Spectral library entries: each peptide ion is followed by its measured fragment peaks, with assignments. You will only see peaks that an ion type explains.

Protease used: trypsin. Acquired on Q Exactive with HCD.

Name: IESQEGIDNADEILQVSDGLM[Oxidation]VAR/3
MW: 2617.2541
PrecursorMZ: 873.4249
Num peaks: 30
215.139 229 a2
216.098 244 SQ internal
242.150 396 LQ internal
243.134 309 b2
245.077 183 DE internal
246.156 265 y2
327.131 182 ESQ-H2O internal
345.140 149 ESQ internal
345.225 214 y3
416.141 129 DNAD internal
492.260 195 y4
537.273 151 y10-H2O++
587.267 144 b5
598.367 640 y6-CH4SO
644.289 125 b6
662.365 443 y6
713.394 257 y7-CH4SO
757.371 235 b7
777.392 250 y7
800.426 848 y8-CH4SO
864.423 999 y8
899.494 511 y9-CH4SO
963.493 508 y9
1027.553 314 y10-CH4SO
1074.530 139 y10-NH3
1091.552 317 y10
1140.638 182 y11-CH4SO
1204.635 176 y11
1284.529 123 b12-NH3
1301.549 325 b12
Confidence: 99%

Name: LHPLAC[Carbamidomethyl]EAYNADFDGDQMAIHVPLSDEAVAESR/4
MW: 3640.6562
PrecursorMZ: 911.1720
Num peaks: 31
251.150 483 b2
262.151 192 y2
278.113 157 YN internal
282.181 71 PLA internal
301.114 91 NAD internal
361.117 102 AC[Carbamidomethyl]E internal
411.202 78 b7++
446.720 70 b8++
462.230 162 y4
532.325 93 b5
561.299 84 y5
571.253 96 PLAC[Carbamidomethyl]E internal
632.336 137 y6
642.290 111 PLAC[Carbamidomethyl]EA internal
692.355 69 b6
761.380 171 y7
821.396 168 b7
892.433 383 b8
918.451 82 y17-NH3++
963.437 80 y9
1012.989 122 y19++
1013.491 186 y19++ isotope
1055.500 161 b9
1070.501 155 y20++
1144.033 68 y21++
1144.536 121 y21++ isotope
1173.574 999 y11
1201.546 105 y22++
1202.052 169 y22++ isotope
1272.644 133 y12
1409.701 211 y13
Confidence: 99%

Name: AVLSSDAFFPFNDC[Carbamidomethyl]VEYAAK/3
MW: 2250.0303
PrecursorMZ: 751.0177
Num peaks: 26
171.113 900 b2
200.139 304 y2-H2O
201.123 549 y2-NH3
207.113 219 YA-CO internal
217.133 999 FP-CO internal
218.150 364 y2
229.118 302 VE internal
235.108 230 YA internal
245.128 345 FP internal
274.103 129 SDA internal
284.197 122 b3
289.187 277 y3
359.171 321 PFN internal
361.134 185 SSDA internal
452.249 474 y4
474.198 415 PFND internal
581.294 332 y5
644.323 123 b7
657.295 292 y11++
680.366 131 y6
840.391 123 y7
955.419 109 y8
956.419 111 y8 isotope
1069.458 280 y9
1216.528 214 y10
1313.579 356 y11
Confidence: 99%